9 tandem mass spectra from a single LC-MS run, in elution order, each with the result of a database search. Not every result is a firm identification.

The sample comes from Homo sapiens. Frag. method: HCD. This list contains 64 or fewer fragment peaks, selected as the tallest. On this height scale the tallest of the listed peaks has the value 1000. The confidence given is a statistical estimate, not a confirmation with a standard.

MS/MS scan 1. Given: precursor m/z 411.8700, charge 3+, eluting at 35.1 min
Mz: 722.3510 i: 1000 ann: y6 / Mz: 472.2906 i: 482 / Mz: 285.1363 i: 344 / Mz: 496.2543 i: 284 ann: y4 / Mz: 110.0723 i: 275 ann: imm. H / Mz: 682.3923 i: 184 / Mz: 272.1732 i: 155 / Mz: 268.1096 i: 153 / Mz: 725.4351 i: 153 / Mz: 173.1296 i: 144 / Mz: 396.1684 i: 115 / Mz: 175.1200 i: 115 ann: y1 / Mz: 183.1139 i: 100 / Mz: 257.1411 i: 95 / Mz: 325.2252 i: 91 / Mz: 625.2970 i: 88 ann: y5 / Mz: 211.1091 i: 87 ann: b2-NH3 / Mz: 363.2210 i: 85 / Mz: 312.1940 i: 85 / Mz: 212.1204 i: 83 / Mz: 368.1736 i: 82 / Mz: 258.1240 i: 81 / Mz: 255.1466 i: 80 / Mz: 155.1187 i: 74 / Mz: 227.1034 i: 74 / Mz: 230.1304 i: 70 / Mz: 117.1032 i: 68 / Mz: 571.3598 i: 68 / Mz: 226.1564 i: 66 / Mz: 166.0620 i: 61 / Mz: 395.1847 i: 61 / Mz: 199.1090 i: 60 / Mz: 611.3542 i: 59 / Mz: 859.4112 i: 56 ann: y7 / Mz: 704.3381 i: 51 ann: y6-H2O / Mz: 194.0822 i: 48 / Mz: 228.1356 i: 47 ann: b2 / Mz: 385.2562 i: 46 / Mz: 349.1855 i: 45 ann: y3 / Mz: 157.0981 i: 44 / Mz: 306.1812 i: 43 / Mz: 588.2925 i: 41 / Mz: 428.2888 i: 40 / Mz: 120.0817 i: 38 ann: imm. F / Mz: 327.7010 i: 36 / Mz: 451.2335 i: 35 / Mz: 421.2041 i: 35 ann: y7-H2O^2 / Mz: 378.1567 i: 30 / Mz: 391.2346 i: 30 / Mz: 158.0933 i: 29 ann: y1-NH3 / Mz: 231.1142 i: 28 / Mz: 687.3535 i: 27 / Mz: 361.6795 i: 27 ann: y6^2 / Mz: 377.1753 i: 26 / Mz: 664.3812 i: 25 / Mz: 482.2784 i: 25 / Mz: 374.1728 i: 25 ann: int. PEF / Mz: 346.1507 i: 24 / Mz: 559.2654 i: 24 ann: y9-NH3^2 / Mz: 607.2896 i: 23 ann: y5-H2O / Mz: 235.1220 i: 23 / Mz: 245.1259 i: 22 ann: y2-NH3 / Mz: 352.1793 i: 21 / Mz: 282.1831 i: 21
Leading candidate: VQFHPEFSSR
Match probability: 0.90
Precursor mass error: -4.6 ppm | Residues whose order the peaks leave open: V1-Q2

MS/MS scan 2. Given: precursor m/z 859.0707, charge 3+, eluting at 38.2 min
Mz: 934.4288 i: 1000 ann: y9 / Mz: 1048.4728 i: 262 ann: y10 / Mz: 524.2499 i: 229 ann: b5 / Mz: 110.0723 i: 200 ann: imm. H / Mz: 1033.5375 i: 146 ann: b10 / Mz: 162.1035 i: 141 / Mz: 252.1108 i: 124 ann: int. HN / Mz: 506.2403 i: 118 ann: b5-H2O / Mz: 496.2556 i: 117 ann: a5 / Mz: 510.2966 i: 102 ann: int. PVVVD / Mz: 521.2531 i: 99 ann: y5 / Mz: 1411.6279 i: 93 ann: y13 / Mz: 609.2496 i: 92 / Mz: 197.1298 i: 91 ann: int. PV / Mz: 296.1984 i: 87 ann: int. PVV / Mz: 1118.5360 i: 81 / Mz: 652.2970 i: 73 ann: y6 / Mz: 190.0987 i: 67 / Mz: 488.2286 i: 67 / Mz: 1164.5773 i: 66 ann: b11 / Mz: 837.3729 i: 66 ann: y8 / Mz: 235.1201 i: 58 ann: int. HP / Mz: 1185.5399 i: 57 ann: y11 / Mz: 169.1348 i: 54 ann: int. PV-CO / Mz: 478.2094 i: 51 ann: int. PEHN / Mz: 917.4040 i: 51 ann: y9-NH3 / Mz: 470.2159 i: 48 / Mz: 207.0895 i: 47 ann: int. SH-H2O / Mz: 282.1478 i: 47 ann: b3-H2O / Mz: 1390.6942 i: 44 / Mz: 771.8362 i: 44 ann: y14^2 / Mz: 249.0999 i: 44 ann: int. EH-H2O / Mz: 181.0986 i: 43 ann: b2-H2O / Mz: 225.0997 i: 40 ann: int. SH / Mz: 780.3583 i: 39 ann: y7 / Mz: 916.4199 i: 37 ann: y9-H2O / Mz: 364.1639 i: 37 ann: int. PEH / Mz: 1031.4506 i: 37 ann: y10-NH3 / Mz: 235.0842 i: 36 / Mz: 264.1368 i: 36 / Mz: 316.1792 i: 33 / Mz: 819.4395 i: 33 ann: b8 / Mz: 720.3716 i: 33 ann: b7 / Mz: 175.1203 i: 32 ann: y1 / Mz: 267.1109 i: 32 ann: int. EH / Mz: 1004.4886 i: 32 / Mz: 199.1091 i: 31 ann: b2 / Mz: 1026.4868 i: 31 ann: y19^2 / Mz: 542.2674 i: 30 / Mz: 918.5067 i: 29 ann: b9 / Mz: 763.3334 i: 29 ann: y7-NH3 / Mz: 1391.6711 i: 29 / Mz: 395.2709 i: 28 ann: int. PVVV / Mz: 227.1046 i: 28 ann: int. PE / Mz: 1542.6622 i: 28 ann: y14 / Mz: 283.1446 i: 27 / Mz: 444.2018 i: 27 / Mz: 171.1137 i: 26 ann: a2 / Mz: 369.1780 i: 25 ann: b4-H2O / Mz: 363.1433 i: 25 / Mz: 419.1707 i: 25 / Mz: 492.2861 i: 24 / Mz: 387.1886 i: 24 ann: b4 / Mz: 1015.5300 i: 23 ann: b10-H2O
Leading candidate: PTTSHPVVVDMPEHNPGQMGGTMR
Match probability: 0.99
Precursor mass error: +4.9 ppm | Residues whose order the peaks leave open: P1-T2, T3-S4, P6-V7, P12-E13, G20-M23

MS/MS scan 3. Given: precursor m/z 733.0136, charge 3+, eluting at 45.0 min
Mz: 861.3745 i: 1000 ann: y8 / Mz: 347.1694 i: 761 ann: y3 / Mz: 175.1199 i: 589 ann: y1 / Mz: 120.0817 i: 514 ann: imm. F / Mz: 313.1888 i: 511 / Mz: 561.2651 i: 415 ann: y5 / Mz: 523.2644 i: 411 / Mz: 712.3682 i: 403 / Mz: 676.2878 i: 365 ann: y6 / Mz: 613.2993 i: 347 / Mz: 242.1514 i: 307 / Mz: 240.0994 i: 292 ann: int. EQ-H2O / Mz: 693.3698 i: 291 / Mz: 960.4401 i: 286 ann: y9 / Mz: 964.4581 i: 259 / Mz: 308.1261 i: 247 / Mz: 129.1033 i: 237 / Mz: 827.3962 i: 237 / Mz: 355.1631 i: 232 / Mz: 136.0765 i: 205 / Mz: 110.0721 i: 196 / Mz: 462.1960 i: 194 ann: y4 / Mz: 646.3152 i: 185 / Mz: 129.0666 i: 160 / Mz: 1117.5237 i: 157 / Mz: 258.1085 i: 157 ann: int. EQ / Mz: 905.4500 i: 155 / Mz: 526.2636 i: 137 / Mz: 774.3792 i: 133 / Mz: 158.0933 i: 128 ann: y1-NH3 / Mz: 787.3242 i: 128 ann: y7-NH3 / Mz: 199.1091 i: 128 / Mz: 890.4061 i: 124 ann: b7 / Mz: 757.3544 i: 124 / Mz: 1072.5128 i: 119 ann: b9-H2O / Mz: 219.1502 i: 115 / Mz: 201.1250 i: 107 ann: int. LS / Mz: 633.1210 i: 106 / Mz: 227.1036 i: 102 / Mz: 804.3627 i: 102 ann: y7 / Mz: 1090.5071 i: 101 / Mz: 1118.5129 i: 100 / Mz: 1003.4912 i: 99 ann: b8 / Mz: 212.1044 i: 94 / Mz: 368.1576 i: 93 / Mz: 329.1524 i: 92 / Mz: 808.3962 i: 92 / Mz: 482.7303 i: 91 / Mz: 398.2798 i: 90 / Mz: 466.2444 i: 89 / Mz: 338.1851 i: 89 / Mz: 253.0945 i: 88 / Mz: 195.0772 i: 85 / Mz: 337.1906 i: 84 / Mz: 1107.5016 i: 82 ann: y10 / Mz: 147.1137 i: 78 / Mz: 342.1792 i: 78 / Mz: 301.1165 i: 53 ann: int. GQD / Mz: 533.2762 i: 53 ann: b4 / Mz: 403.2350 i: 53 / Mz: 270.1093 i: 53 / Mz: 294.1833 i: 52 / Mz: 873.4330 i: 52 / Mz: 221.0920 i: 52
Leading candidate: KQFEQNDLSFVGQDVDGDR
Match probability: 0.99
Precursor mass error: +4.8 ppm | Residues whose order the peaks leave open: K1-E4, Q5-D7, G17-D18

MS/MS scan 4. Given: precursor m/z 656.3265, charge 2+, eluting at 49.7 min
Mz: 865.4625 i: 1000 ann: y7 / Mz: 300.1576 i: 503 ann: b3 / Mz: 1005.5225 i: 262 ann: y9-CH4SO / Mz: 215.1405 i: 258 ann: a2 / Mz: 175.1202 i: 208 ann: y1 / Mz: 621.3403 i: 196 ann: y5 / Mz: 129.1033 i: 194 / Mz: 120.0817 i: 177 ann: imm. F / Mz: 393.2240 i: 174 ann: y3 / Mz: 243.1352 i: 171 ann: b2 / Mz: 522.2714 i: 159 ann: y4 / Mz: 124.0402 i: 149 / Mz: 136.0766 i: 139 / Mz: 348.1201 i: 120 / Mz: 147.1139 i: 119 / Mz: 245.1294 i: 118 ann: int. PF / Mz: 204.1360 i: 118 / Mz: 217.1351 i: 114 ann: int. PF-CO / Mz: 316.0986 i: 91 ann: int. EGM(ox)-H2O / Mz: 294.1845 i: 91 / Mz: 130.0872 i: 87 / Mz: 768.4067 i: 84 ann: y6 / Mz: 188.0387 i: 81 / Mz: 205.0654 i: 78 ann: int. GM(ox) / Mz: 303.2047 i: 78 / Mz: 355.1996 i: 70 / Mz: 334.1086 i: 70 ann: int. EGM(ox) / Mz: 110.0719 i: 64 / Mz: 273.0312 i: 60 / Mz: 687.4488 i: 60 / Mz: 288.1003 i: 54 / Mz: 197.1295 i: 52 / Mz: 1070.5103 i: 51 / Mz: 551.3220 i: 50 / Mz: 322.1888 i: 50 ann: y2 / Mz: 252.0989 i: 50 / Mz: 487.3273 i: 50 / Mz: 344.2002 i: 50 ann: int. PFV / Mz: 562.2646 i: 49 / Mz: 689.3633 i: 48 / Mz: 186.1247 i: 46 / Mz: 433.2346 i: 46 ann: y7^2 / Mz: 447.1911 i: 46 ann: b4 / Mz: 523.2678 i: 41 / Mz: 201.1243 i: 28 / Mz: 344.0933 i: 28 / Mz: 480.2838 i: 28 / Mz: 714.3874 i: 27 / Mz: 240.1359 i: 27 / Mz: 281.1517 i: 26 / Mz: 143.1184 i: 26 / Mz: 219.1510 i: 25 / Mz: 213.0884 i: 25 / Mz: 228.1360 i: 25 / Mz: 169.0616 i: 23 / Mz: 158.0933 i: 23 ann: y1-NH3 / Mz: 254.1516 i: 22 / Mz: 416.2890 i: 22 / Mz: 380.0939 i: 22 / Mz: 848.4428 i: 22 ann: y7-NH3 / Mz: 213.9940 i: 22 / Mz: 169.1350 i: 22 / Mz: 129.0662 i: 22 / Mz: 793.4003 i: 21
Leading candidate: IEGM(ox)PFVEAFR
Match probability: 0.99
Precursor mass error: +4.2 ppm | Residues whose order the peaks leave open: I1-E2

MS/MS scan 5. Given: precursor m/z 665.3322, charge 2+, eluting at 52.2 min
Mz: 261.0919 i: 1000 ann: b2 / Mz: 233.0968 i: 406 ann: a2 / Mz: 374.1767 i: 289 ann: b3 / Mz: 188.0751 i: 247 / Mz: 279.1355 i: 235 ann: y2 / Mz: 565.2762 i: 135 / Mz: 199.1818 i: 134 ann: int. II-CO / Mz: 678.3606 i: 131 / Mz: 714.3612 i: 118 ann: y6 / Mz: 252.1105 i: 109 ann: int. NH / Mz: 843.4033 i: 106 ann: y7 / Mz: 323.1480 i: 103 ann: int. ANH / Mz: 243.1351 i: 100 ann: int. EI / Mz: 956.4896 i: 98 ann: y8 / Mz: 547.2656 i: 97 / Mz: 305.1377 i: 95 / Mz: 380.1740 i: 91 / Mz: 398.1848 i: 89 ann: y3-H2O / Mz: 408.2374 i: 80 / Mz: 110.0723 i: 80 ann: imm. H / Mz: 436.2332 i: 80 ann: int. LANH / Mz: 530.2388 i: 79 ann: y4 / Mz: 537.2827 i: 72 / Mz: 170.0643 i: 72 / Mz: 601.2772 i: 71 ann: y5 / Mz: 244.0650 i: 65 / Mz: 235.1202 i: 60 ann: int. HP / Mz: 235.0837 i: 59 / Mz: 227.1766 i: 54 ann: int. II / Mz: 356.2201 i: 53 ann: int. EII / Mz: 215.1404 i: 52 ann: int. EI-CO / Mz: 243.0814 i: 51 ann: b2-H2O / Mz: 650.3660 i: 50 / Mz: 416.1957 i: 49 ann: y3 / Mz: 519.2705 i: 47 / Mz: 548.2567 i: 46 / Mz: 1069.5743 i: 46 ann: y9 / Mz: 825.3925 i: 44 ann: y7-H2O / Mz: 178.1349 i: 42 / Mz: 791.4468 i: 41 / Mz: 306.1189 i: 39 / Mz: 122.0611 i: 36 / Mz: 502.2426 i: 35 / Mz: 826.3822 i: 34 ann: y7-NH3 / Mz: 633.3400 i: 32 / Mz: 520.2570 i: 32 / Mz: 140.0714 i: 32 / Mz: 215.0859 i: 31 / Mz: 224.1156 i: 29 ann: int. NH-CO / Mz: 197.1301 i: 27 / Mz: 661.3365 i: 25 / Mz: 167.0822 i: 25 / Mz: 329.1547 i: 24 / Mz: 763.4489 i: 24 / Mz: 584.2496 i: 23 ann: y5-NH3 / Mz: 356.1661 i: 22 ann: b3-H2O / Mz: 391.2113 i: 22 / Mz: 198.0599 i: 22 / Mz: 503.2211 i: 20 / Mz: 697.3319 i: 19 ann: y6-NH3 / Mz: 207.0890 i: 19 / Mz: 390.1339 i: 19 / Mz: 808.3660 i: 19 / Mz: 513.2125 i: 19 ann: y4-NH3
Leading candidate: MEIIELANHPY
Match probability: 0.99
Precursor mass error: +4.8 ppm | Residues whose order the peaks leave open: M1-E2, P10-Y11

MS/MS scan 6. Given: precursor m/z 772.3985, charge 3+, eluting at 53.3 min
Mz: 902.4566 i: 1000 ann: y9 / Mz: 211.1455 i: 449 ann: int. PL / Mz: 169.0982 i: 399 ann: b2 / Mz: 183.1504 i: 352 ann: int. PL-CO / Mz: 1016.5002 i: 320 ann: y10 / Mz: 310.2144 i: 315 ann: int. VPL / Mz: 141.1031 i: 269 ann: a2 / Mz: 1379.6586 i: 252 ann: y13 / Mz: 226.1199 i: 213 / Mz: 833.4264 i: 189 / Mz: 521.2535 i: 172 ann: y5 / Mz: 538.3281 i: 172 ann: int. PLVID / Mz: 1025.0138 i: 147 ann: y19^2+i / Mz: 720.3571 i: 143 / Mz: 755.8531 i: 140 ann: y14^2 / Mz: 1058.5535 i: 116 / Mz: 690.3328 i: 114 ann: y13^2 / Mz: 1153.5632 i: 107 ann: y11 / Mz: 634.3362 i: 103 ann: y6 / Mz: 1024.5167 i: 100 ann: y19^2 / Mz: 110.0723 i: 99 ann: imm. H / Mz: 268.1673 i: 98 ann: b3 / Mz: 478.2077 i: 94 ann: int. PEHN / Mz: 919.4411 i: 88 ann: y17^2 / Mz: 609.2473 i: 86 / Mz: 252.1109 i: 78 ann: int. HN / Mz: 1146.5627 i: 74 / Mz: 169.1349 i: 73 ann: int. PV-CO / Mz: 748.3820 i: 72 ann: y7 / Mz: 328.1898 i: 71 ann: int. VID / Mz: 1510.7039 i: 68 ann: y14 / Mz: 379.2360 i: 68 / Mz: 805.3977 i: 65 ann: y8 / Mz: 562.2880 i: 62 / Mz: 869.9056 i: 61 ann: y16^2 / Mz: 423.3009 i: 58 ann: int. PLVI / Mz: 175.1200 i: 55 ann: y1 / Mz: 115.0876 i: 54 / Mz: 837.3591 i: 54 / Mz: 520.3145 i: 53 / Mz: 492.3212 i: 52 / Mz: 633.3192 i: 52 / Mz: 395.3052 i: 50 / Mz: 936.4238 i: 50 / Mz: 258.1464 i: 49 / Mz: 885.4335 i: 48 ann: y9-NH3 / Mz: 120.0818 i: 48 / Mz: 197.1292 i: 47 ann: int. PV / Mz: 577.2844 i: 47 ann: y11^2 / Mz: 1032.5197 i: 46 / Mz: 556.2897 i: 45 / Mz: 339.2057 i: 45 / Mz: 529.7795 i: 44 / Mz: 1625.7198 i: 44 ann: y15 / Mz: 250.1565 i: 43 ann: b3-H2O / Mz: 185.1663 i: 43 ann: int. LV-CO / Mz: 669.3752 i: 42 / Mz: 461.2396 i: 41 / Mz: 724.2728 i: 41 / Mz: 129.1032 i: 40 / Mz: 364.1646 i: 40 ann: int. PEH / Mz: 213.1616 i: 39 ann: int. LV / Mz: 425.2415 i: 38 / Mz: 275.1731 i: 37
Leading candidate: APVPLVIDMPEHNPGNLGGTMR
Match probability: 0.99
Precursor mass error: +7.5 ppm | Residues whose order the peaks leave open: A1-P2, P4-L5, P10-E11, G18-M21

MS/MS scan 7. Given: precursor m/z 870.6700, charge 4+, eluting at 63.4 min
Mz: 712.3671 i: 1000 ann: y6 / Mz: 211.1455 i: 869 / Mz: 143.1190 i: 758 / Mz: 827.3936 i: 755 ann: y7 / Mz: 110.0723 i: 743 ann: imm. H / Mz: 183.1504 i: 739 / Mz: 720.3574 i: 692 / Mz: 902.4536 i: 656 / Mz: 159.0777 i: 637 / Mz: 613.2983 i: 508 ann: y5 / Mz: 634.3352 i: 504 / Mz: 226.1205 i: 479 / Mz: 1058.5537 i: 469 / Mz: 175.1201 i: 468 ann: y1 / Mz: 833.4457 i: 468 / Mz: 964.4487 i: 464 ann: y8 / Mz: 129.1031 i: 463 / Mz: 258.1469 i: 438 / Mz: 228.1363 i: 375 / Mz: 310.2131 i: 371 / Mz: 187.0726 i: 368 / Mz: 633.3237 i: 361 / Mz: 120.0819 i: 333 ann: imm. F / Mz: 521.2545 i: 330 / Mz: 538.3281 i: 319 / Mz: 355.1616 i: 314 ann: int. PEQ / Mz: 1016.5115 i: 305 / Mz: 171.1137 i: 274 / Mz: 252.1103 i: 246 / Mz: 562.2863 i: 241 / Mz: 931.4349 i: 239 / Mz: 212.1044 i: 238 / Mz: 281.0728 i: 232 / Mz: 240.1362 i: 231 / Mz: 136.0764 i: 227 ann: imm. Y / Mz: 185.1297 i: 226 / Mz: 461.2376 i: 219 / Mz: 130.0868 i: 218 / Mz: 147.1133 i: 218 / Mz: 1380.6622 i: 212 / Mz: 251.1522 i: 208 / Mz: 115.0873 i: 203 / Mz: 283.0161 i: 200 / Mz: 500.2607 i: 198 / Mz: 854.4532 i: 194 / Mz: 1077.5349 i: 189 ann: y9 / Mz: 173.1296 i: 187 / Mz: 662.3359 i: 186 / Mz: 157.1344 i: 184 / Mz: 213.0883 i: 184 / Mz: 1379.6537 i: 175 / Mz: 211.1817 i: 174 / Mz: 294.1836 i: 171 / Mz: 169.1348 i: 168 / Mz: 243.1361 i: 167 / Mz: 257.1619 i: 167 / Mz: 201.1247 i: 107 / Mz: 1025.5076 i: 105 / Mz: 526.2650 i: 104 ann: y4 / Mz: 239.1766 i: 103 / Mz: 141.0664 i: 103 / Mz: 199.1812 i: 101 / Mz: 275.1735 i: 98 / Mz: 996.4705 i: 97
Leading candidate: MAVKEKISMFC(cam)HVN(deam)PEQVIC(cam)IHDVSSTYR
Match probability: 0.65
Runners-up: MAVKEKISMFC(cam)HVNPEQVIC(cam)IHDVSSTYR isolated at M+1 (0.20)

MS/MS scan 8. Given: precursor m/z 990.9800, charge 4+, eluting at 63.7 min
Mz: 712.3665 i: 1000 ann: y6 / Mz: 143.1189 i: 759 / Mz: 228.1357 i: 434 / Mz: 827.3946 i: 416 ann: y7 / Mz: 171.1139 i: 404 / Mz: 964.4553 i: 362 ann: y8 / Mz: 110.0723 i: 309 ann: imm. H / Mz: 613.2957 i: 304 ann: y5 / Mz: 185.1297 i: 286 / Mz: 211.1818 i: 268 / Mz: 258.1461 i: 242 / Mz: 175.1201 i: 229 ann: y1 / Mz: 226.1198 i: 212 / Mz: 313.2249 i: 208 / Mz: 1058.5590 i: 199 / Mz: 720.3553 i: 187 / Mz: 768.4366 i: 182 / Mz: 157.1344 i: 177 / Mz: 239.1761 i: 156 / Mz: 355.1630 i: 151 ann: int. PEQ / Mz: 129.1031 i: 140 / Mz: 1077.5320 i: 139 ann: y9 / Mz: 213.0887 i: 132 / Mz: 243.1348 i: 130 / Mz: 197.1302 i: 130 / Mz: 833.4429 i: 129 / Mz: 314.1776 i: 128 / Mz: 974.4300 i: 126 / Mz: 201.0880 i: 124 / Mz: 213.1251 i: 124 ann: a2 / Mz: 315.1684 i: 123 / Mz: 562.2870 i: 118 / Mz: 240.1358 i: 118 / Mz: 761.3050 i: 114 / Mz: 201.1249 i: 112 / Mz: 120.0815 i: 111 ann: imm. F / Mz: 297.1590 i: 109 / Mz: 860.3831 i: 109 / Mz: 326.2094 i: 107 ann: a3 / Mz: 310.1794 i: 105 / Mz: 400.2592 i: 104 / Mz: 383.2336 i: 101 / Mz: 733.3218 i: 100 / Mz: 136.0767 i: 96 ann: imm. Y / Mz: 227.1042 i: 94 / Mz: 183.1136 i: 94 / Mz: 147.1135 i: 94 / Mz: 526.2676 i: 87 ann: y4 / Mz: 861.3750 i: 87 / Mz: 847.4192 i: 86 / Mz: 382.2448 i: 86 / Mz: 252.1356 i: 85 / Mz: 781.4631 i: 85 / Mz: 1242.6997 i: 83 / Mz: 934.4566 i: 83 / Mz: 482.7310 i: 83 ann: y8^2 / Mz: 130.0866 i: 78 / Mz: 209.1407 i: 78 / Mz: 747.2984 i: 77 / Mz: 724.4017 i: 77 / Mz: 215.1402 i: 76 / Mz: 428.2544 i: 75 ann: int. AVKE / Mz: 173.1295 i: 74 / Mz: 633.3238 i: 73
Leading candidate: (ac)-TPIEMAVKEKISMFC(cam)HVNPEQVIC(cam)IHDVSSTYR
Match probability: 0.60

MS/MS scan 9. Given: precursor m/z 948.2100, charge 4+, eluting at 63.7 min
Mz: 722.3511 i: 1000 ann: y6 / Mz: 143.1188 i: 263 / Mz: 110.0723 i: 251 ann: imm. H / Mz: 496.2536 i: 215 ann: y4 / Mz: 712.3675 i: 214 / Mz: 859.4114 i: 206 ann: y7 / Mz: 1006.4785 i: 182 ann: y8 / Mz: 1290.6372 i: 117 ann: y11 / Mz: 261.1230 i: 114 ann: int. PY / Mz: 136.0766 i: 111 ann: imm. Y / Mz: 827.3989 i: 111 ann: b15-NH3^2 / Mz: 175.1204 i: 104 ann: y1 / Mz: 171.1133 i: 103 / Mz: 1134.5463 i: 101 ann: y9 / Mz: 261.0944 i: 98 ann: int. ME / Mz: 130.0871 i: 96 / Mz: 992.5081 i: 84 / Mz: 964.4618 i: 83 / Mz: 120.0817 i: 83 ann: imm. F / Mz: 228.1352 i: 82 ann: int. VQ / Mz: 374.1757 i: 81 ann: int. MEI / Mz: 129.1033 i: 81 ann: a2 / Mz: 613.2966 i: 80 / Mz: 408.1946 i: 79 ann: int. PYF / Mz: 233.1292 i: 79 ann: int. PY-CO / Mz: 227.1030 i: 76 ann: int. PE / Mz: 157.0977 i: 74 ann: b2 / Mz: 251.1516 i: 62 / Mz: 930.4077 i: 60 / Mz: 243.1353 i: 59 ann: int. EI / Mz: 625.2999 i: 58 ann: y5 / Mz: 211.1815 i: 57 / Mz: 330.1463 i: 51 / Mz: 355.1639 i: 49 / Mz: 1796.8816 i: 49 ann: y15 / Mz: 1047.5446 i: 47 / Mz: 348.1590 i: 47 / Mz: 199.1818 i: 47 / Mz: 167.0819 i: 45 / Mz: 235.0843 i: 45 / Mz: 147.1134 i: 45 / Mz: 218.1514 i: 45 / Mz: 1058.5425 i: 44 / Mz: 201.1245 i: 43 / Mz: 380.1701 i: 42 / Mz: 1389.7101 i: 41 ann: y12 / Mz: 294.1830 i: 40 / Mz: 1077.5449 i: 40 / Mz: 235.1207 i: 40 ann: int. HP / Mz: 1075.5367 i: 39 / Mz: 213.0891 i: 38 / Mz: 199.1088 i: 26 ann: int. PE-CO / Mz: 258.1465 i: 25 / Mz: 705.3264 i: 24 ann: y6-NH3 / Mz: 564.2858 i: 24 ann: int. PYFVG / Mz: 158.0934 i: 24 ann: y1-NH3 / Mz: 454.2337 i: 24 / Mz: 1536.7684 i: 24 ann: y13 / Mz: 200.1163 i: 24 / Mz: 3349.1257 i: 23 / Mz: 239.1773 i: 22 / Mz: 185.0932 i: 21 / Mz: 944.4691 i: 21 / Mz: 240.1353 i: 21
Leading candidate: VGQDVDGDRMEIIELAN(deam)HPYFVGVQFHPEFSSR
Match probability: 0.50
Runners-up: VGQ(deam)DVDGDRMEIIELANHPYFVGVQFHPEFSSR (0.30); VGQDVDGDRMEIIELANHPYFVGVQFHPEFSSR isolated at M+1 (0.05)